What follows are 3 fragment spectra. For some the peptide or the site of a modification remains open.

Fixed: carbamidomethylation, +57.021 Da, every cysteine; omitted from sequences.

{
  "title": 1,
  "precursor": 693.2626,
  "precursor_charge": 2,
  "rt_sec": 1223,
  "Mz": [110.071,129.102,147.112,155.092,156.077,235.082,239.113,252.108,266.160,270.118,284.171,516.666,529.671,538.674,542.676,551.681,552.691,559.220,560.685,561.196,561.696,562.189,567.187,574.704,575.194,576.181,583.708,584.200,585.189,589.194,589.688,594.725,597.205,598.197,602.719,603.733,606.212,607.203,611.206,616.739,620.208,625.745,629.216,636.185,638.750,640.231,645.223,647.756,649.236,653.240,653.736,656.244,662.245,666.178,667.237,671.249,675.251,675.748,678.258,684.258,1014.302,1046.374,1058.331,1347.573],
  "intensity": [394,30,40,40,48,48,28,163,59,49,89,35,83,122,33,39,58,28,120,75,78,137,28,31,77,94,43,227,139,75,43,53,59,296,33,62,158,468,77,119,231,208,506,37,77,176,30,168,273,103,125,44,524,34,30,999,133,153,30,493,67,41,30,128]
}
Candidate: not identified

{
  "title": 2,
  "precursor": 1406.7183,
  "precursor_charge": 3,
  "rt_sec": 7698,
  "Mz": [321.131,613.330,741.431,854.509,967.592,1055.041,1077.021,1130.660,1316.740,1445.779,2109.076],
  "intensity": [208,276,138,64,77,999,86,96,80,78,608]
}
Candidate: KVFKASPFLVGDDCVSIMNGTDEGVSAWITINFLTGSLK via the M+1 peak 55%
Explained peaks: 741.431: b7-NH3, 1055.041: b19^2, 2109.076: b19

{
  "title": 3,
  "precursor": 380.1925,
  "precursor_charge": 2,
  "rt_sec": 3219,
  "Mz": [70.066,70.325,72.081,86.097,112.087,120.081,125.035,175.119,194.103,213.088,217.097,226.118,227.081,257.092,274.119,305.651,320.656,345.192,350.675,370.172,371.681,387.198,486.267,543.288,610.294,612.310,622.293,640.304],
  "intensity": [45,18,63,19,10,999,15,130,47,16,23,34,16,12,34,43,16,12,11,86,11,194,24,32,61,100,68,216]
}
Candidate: FS[Dehydrated]GVPDR 90%
Bond coverage: 5 of 6
Explained peaks: 70.066: immonium P, 72.081: immonium V, 112.087: immonium R-NH3, 120.081: immonium F, 175.119: y1, 213.088: int(PD), 217.097: b2, 226.118: int(S[Dehydrated]GV), 274.119: b3, 370.172: y3-NH3, 371.681: precursor-NH3^2, 387.198: y3, 486.267: y4, 543.288: y5, 612.310: y6

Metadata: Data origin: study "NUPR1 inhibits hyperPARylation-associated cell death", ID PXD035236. The biological material was derived from Homo sapiens. Digestion of the proteins employed trypsin. Peptides were fragmented with HCD and the spectra were recorded on Q Exactive Plus.